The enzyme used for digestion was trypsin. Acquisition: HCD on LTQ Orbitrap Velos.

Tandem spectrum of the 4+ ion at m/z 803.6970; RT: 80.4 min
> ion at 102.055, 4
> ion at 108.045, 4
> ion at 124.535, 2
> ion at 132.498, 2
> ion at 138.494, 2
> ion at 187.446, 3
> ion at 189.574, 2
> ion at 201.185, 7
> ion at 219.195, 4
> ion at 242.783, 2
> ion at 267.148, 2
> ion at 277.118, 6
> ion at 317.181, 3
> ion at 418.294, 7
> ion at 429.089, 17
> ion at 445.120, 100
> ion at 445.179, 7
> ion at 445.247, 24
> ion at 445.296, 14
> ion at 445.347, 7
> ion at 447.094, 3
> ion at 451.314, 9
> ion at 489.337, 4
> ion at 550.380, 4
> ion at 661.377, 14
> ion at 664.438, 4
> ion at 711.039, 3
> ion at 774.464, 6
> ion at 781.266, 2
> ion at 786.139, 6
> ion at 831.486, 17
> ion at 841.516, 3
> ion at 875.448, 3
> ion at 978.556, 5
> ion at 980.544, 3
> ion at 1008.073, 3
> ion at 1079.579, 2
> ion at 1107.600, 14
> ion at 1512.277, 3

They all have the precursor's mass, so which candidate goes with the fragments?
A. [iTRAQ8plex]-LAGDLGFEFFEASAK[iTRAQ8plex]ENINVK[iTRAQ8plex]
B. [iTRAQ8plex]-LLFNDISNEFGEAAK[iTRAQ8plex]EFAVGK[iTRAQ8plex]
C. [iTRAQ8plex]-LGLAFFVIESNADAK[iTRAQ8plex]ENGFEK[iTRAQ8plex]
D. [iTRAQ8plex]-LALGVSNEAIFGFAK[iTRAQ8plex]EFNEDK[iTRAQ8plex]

A fits best. How many b and y ions does each candidate match? 11 for A, 3 for B, 3 for C and 3 for D.

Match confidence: confident, 99%
Assigned peaks: y1 = 451.31; y2 = 550.38; y3 = 664.44; y10²⁺ = 841.52; b1 = 418.29; b2 = 489.34; b4 = 661.38; b5 = 774.46; b6 = 831.49; b7 = 978.56; b8 = 1107.60; imm E = 102.06